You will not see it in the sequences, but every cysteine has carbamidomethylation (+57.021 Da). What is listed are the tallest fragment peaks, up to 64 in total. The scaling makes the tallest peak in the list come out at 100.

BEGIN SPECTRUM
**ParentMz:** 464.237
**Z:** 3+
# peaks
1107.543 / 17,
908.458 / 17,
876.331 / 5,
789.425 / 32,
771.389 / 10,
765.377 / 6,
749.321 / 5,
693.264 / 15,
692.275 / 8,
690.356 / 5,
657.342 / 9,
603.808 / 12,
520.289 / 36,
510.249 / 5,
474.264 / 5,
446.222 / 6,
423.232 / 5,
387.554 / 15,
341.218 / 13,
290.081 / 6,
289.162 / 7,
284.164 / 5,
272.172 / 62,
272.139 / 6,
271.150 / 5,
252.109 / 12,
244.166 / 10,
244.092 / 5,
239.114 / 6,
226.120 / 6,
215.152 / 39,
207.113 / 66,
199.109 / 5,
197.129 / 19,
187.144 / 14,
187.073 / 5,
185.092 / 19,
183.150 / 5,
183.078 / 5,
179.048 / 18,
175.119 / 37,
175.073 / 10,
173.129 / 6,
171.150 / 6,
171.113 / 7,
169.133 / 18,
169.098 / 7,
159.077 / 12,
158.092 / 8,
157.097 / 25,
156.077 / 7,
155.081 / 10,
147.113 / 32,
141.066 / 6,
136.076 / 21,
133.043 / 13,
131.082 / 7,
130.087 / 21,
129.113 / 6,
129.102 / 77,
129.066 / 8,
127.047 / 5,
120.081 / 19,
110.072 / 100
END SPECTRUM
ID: SPVAQHNHPTFR - firm
Elemental formula: C61H91N21O17 | Monoisotopic mass: 1389.6902 Da | Share of listed intensity explained: 32% | Bond coverage: 8 of 11 | From protein: Tudor domain-containing protein 1 (Tdrd1, Q99MV1) | Residues: 35-46 | Stretches of unproven order: S1-P2, A4-Q5, T10-F11
Labelled peaks: Imm-H (110.072), Imm-F (120.081), Imm-R (129.113), a2 (157.097), y1-NH3 (158.092), y1 (175.119), b2 (185.092), b3 (284.164), y3 (423.232), y8-NH3++ (510.249), y4 (520.289), y10++ (603.808), y5 (657.342), y6 (771.389), y7 (908.458), y9 (1107.543)

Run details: Sample source (organism): Mus musculus. Sample details: material: testis; genotype: wild type; time: adult; extract: immunoprecipitate. The protein sample was treated with trypsin for digestion. Data acquired on Q Exactive. Processing: isotope clusters collapsed and converted to charge 1; other peaks left as measured.